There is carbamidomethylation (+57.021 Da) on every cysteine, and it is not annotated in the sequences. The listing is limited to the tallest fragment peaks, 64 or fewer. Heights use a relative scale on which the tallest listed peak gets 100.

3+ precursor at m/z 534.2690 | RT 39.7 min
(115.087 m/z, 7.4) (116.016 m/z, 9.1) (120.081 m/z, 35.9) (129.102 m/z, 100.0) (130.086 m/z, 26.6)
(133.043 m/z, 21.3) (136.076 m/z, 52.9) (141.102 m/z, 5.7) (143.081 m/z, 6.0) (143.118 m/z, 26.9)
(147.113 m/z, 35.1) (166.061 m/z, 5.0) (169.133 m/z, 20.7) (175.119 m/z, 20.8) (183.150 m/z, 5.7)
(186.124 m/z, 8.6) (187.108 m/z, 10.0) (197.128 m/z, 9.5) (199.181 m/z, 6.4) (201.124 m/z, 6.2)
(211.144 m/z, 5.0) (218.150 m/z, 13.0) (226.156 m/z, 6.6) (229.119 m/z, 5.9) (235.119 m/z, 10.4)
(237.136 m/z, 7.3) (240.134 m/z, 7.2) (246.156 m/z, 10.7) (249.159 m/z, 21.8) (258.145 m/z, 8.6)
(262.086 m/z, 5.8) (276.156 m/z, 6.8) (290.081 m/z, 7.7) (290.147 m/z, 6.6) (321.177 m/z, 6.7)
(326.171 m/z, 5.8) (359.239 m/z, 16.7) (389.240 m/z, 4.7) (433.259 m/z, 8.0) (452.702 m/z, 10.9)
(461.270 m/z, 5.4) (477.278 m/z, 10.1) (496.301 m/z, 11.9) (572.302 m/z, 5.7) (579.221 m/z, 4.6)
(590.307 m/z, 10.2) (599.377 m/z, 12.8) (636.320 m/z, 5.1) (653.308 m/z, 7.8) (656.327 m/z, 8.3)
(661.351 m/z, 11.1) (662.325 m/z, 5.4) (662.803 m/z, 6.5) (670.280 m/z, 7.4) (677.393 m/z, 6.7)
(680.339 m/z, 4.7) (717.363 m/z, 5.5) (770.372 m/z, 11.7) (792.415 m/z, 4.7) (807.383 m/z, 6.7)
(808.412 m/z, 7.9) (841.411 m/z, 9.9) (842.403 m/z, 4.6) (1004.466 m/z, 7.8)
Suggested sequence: KPVEE[Methyl]YANCHLAR
Probability: 45%
Also possible: KPVE[Methyl]EYANCHLAR - 45%
Localization is not certain.
Protein: Serotransferrin (TF, P02787); Precursor neutral mass: 1599.785 Da
Assigned peaks under the best match:
- y1, 175.119
- y2, 246.156
- y3, 359.239
- y4, 496.301
- y5, 656.327
- y6, 770.372
- y7, 841.411
- y8, 1004.466
- b2, 226.156
- int(PVE), 326.171
- imm(C(cam)), 133.043
- imm(Y), 136.076

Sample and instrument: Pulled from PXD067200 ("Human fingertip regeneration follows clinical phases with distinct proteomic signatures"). The sample material stems from Homo sapiens. Sample conditions: material: wound fluid; clinical group: fingertip amputation wound; treatment: silicone finger cap. Enzyme used for proteolysis: trypsin. Instrument: Q Exactive HF.